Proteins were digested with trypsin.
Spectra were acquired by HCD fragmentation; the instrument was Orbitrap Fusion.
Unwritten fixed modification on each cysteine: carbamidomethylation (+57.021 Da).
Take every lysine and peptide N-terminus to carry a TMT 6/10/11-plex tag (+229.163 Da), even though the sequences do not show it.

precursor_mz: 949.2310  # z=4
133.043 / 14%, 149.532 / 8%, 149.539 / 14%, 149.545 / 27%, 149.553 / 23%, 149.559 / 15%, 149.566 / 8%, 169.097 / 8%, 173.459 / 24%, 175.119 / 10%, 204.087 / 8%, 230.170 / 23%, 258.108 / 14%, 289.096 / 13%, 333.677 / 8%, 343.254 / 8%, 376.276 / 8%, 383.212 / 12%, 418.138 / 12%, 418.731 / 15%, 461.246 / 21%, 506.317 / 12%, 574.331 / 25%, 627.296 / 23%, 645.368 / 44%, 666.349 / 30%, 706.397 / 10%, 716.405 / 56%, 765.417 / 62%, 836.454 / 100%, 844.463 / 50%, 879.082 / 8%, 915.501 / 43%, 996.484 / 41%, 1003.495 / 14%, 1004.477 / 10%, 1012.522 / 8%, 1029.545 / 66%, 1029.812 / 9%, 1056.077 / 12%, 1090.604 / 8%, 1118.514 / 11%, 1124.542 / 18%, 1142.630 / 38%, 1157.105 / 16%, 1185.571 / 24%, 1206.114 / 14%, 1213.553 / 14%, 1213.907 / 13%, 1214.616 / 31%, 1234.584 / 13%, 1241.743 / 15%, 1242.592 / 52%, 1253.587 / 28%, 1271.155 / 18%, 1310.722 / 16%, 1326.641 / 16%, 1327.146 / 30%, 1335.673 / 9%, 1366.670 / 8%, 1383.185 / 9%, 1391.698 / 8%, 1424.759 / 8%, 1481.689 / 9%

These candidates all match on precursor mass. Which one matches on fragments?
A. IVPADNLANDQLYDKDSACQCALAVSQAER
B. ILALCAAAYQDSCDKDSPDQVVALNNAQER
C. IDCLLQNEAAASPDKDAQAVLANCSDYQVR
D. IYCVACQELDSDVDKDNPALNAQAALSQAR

D = IYCVACQELDSDVDKDNPALNAQAALSQAR. Count of matched b and y ions: 2 for A, 2 for B, 3 for C and 30 for D.

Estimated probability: 99%
Peak assignments:
y1: 175.119
y4: 461.246
y5: 574.331
y6: 645.368
y7: 716.405
y8: 844.463
y9: 915.501
y10: 1029.545
y11: 1142.630
y13: 1310.722
y14: 1424.759
y18 2+: 1056.077
y20 2+: 1157.105
y21 2+: 1214.616
y22 2+: 1271.155
y23 2+: 1335.673
b1: 343.254
b2: 506.317
b3: 666.349
b4: 765.417
b5: 836.454
b6: 996.484
b7: 1124.542
b8: 1253.587
b9: 1366.670
b10: 1481.689
b16 2+: 1185.571
b17 2+: 1242.592
b19 2+: 1326.641
b20 2+: 1383.185
y10-NH3: 1012.522
y21-NH3 2+: 1206.114
PA internal: 169.097
QE internal: 258.108
CQ internal: 289.096
CQE internal: 418.138
Imm-C(cam): 133.043
tag ion: 230.170
b19 2+ M+1: 1327.146